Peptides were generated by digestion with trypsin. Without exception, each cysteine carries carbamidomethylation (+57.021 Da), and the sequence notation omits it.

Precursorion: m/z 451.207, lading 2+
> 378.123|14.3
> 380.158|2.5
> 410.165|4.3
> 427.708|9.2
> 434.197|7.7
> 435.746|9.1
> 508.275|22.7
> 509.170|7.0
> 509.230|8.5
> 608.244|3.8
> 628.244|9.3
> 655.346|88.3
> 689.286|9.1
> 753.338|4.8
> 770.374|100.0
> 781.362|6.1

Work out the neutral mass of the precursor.
Result 900.399 Da; calc: (m/z − 1.00728) × 2.

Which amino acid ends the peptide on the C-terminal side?
It is lysine (K).

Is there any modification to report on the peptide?
Modifications to report: none.

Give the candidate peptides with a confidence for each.
MDFDFVK
Assignment confidence: 99%

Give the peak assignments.
508.275 is y4, 655.346 is y5, 770.374 is y6, 509.170 is b4, 753.338 is y6-17